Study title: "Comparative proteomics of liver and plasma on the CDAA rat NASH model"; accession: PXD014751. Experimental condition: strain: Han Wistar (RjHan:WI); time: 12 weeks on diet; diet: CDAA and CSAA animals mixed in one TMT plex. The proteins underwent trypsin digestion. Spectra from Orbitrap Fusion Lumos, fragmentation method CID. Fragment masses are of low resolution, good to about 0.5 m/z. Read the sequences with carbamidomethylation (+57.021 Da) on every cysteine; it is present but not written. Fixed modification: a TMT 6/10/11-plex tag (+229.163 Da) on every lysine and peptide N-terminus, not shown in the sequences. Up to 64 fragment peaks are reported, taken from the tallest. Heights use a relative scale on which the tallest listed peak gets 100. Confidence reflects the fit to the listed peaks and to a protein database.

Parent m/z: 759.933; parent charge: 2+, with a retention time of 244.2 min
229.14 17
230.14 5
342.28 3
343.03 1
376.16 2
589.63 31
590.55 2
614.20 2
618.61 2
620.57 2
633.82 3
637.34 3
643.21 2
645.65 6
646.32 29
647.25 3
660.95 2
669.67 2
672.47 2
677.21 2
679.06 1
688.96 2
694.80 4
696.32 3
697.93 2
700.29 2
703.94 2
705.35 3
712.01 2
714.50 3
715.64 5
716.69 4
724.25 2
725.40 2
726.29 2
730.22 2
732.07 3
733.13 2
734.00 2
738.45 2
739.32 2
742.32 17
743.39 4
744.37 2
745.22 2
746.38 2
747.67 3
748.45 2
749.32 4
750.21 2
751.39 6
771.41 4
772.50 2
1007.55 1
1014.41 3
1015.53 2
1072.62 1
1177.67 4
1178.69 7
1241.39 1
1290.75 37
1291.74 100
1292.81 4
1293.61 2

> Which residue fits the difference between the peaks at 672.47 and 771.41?
The observed gap, 98.94, agrees with the residue mass of valine (V), 99.07.

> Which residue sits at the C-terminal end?
The residue is leucine or isoleucine (L/I).

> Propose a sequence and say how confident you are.
SELLVDQYLPL
Match probability: 0.99

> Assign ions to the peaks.
1290.75 is b(9); 229.14 is y(2); 771.41 is b(5); 1177.67 is b(8); 1014.41 is b(7); 342.28 is y(3); 672.47 is b(4); 772.50 is b(5) iso1; 1015.53 is b(7) iso1

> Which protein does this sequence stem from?
Perilipin (Plin2, A0A8I6AJ35), residues 214 to 224; it is shared, with other genes numbering 1.